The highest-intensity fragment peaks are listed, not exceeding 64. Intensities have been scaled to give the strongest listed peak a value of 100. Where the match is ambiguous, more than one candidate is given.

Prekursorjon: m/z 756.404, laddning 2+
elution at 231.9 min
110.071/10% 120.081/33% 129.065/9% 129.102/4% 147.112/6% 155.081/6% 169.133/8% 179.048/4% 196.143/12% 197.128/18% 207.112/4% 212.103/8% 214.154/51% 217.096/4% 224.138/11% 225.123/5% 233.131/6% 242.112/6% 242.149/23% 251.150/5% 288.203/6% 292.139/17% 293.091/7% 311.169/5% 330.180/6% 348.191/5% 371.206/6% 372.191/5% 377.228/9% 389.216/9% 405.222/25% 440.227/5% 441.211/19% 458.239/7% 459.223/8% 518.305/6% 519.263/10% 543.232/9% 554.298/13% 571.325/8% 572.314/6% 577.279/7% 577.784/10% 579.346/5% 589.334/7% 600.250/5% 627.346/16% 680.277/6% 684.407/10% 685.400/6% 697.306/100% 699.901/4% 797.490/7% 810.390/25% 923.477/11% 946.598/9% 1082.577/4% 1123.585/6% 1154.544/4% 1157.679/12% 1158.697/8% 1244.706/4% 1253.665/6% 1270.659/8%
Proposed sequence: QIFSLIIPGHINC(cam) 99%
Molecular formula: C69H110N18O18S; Bonds covered: 9 of 12; Observed mass: 1510.793 Da
Assignments:
697.306	y6
214.154	a2
120.081	immonium F
810.390	y7
405.222	IPGH internal
242.149	b2
292.139	PGH internal
224.138	b2-18
923.477	y8
110.071	immonium H
519.263	PGHIN internal
684.407	b6-18
389.216	b3
543.232	y4
459.223	b4-17
1270.659	y11
571.325	b5-18
458.239	b4-18
797.490	b7-18
589.334	b5
293.091	y2
572.314	b5-17
680.277	y6-17
371.206	b3-18
685.400	b6-17
330.180	IFS-18 internal
1123.585	y10
155.081	PG internal
372.191	b3-17
225.123	b2-17
600.250	y5
348.191	IFS internal
251.150	HI internal
179.048	y1

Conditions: The sample material stems from Homo sapiens. Experimental condition: strain: K562; treatment: none (nuclear proteome); extract: nuclear extract, FASP digest; method: label-free, SAX fractionation; fraction: SAX pH 8. The technique used to fragment the peptides was HCD.